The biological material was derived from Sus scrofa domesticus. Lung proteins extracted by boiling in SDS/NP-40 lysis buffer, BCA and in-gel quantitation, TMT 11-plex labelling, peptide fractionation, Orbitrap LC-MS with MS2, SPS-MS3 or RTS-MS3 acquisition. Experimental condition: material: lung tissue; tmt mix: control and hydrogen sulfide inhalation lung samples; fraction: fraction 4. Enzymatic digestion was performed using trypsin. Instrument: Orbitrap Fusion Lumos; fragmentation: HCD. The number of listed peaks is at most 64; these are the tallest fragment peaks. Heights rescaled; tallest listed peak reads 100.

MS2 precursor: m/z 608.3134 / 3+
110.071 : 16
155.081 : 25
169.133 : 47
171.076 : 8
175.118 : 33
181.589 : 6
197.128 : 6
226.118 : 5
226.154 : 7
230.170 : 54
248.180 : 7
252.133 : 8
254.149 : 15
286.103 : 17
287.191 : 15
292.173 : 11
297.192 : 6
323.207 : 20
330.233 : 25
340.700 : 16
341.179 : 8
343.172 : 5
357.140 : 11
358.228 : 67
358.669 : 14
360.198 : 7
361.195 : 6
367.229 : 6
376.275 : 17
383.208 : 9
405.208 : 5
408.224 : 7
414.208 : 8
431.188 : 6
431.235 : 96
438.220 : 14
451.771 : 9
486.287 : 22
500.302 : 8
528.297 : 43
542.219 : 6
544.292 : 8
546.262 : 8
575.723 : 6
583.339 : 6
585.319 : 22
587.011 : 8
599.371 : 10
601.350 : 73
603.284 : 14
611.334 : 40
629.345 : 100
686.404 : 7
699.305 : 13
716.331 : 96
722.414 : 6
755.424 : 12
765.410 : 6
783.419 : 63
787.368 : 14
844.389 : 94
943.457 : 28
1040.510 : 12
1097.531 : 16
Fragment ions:
ion	m/z
internal-PG	155.081
internal-PV-CO	169.133
internal-P(+15.99)G	171.076
y1	175.118
internal-PV	197.128
cleaved tag	230.170
internal-PGP	252.133
internal-GPV	254.149
internal-P(+15.99)GD	286.103
b1	287.191
a2	330.233
internal-VGAP(+15.99)	341.179
y3-NH3	343.172
internal-AP(+15.99)GD	357.140
b2	358.228
y7 2+	358.669
y3	360.198
internal-PGPVG	408.224
y4-NH3	414.208
y4	431.235
a4	500.302
b4	528.297
internal-P(+15.99)GDAGQ	542.219
y5	546.262
a5	601.350
y6	603.284
b5-H2O	611.334
b5	629.345
y7-NH3	699.305
y7	716.331
a7	755.424
b7-H2O	765.410
b7	783.419
y8	787.368
y9	844.389
y10	943.457
y11	1040.510
y12	1097.531
Peptide call: (+229.16)-GAP(+15.99)GTPGPVGAP(+15.99)GDAGQR
Match confidence: medium
Measured neutral mass: 1821.918 Da